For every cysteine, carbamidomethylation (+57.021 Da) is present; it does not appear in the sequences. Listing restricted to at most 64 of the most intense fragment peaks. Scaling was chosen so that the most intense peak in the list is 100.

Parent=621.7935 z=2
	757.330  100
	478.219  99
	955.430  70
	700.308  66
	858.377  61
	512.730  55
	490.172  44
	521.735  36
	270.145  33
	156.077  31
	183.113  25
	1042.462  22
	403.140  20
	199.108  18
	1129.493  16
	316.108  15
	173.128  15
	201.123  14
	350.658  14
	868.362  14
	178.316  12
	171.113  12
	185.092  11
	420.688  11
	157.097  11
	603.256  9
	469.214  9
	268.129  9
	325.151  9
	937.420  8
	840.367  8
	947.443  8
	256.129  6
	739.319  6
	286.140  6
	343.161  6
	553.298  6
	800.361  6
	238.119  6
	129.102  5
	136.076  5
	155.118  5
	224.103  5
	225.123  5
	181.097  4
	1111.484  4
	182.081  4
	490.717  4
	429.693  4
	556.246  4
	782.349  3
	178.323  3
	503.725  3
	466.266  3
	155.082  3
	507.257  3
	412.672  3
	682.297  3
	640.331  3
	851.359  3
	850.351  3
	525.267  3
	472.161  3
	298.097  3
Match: LSSPTGPLSSCH
Chance of being right: 99%
PTMs: only the fixed ones
Theoretical neutral mass: 1241.5710 Da
Precursor mass error: +1.1 ppm
Backbone bonds with an ion: 11 of 11
Protein: IgGFc-binding protein (FCGBP, Q9Y6R7)
Organism: Homo sapiens
Fragment ions:
m/z 757.330: y7
m/z 478.219: y9++
m/z 955.430: y9
m/z 700.308: y6
m/z 858.377: y8
m/z 512.730: y10-H2O++
m/z 490.172: y4
m/z 521.735: y10++
m/z 270.145: b3-H2O
m/z 156.077: y1
m/z 183.113: b2-H2O
m/z 1042.462: y10
m/z 403.140: y3
m/z 199.108: internal PT
m/z 1129.493: y11
m/z 316.108: y2
m/z 173.128: a2
m/z 201.123: b2
m/z 350.658: y6++
m/z 171.113: internal PT-CO
m/z 185.092: internal SP
m/z 420.688: y8-H2O++
m/z 157.097: internal SP-CO
m/z 603.256: y5
m/z 469.214: y9-H2O++
m/z 268.129: internal SPT-H2O
m/z 937.420: y9-H2O
m/z 840.367: y8-H2O
m/z 256.129: internal PTG
m/z 739.319: y7-H2O
m/z 286.140: internal SPT
m/z 343.161: internal SPTG
m/z 553.298: internal PTGPLS
m/z 238.119: internal PTG-H2O
m/z 181.097: internal PT-H2O
m/z 1111.484: y11-H2O
m/z 429.693: y8++
m/z 556.246: y11-H2O++
m/z 466.266: internal PTGPL
m/z 155.082: internal GP
m/z 682.297: y6-H2O
m/z 640.331: b7
m/z 525.267: b6-H2O
m/z 472.161: y4-H2O
m/z 298.097: y2-H2O

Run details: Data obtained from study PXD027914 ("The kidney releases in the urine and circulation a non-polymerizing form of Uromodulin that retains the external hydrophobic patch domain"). The sample under study is from Homo sapiens. Sample details: method: Orbitrap Fusion Lumos, chymotrypsin digest, EThcD. The digesting enzyme was chymotrypsin. Note that fragmentation was by HCD.